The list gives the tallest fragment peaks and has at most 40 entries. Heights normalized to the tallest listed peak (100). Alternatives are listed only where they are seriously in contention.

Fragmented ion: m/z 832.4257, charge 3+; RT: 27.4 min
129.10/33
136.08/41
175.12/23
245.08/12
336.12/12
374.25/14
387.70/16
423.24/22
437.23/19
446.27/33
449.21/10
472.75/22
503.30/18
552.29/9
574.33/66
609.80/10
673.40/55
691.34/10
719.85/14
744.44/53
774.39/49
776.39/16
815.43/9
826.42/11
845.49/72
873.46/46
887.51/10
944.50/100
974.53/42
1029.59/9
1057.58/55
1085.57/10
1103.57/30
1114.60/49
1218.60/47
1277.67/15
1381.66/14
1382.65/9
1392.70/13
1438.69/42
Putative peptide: IRNFNEVALGYDEETAVAEAKR
Probability correct: 99%
Competing matches: -
Modifications: none
Precursor mass error: +4.0 ppm
Precursor neutral mass: 2494.255 Da
Peaks accounted for:
m/z 944.50: b(8)
m/z 845.49: y(8)
m/z 574.33: y(5)
m/z 673.40: y(6)
m/z 1057.58: b(9)
m/z 744.44: y(7)
m/z 774.39: b(6)
m/z 1114.60: b(10)
m/z 1218.60: y(11)
m/z 873.46: b(7)
m/z 974.53: y(9)
m/z 1438.69: y(13)
m/z 136.08: Y immonium
m/z 1103.57: y(10)
m/z 175.12: y(1)
m/z 472.75: b(8)++
m/z 423.24: y(8)++
m/z 437.23: b(7)++
m/z 503.30: y(4)
m/z 387.70: b(6)++
m/z 776.39: y(14)++
m/z 1277.67: b(11)
m/z 374.25: y(3)
m/z 719.85: y(13)++
m/z 1381.66: y(12)
m/z 1392.70: b(12)
m/z 336.12: GYD internal
m/z 245.08: DE internal
m/z 826.42: prec-H2O+++
m/z 691.34: y(12)++
m/z 449.21: LGYD internal
m/z 1085.57: y(10)-H2O
m/z 609.80: y(11)++
m/z 1029.59: a(9)
m/z 552.29: y(10)++

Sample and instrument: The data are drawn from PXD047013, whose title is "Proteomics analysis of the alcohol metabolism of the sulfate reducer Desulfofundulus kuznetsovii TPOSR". The sample was sourced from Desulfofundulus sp. TPOSR. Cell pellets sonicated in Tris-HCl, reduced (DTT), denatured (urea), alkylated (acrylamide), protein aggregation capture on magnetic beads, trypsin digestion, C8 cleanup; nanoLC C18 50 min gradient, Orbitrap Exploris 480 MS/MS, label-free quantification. Sample details: strain: TPOSR (DSM 110707); genome: GCF_011393055.1; material: cells; treatment: lactate (20 mM) as electron donor; time: mid-exponential phase. Proteolysis was carried out with trypsin. Note that the data were acquired on Orbitrap Exploris 480 with HCD fragmentation.